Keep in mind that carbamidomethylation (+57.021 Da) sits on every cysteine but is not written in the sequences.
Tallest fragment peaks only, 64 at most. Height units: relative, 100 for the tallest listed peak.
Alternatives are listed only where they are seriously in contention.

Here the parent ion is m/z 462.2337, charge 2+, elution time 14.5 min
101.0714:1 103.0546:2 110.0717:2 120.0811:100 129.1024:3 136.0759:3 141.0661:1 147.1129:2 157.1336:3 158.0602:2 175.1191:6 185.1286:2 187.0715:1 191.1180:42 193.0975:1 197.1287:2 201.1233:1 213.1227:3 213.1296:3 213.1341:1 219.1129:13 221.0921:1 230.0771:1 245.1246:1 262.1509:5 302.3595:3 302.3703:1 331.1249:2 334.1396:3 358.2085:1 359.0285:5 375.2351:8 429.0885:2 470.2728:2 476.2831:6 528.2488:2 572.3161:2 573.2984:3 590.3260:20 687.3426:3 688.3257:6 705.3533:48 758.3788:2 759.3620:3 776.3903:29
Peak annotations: 120.0811 [immonium F] | 705.3533 [y6] | 191.1180 [a2] | 776.3903 [y7] | 590.3260 [y5] | 219.1129 [b2] | 375.2351 [y3] | 476.2831 [y4] | 688.3257 [y6-NH3] | 175.1191 [y1] | 262.1509 [y2] | 759.3620 [y7-NH3] | 687.3426 [y6-H2O] | 334.1396 [b3] | 573.2984 [y5-NH3] | 572.3161 [y5-H2O] | 758.3788 [y7-H2O] | 331.1249 [int DNT] | 230.0771 [int DN] | 201.1233 [int LS] | 358.2085 [y3-NH3] | 187.0715 [int AD] | 245.1246 [y2-NH3]
Best candidate: FADNTLSR
Probability: 99%
Mods: none; Chemical formula: C39H62N12O14; Monoisotopic mass: 922.4508 Da; Share of listed intensity explained: 87%; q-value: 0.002; Neutral mass: 922.453 Da

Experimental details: This one is from Legionella pneumophila. Protease for the digest: trypsin. Instrument: Q Exactive; fragmentation: HCD.